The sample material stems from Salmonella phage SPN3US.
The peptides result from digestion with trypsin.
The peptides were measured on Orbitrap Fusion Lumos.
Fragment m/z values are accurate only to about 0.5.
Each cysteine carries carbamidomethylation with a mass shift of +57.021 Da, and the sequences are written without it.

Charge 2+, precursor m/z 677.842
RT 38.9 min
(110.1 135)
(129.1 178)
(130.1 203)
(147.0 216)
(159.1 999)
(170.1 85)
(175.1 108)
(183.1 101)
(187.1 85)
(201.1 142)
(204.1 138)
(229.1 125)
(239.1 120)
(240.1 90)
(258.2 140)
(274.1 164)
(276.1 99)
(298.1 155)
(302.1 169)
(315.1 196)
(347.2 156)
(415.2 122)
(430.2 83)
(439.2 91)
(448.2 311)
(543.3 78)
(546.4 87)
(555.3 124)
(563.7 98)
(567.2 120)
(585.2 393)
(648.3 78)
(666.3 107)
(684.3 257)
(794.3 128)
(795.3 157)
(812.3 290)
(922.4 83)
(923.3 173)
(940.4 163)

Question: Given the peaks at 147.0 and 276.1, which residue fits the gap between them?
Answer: The peaks are 129.1 apart, matching glutamate (E) with residue mass 129.0.

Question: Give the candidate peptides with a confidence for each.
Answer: LDWQQVHTAEK, probability 0.99

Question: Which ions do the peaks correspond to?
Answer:
ion	m/z
imm(H)	110.1
y1-H2O	129.1
y1	147.0
imm(W)	159.1
a2	201.1
b2	229.1
y2-H2O	258.2
y2	276.1
y3	347.2
b3	415.2
y4-H2O	430.2
y4	448.2
b4	543.3
y9 2+	563.7
y5-H2O	567.2
y5	585.2
y6-H2O	666.3
y6	684.3
y7	812.3
y8-H2O	922.4
y8	940.4